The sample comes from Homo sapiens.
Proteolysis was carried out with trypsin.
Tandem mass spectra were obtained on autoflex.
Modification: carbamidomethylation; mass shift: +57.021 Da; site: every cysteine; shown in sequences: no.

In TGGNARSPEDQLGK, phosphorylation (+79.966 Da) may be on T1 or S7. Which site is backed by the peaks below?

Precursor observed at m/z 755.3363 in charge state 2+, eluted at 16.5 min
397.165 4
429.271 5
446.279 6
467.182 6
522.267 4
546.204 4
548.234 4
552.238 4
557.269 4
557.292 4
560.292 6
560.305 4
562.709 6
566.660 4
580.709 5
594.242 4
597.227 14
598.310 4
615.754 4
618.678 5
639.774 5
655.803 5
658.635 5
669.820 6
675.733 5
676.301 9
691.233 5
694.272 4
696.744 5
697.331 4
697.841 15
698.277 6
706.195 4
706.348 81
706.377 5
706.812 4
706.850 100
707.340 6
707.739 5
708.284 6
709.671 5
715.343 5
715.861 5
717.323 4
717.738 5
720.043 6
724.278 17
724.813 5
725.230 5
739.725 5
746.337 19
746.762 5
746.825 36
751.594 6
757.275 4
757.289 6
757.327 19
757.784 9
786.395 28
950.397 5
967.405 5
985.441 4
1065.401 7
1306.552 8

The site turns out to be S7: TGGNARS(ph)PEDQLGK. A modification at S7 accounts for b6 at 557.269 and y12++ at 676.301, whereas one at T1 does not.

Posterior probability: 0.98
Annotated peaks: [(706.850, "parent-H3PO4++ isotope"), (706.348, "parent-H3PO4++"), (746.825, "parent-NH3++"), (786.395, "y7"), (746.337, "parent-H2O++"), (724.278, "b7"), (597.227, "b11++"), (676.301, "y12++"), (1306.552, "b12"), (1065.401, "b10"), (467.182, "b9-NH3++"), (967.405, "b10-H3PO4"), (560.305, "y5"), (548.234, "b11-H3PO4++"), (557.269, "b6")]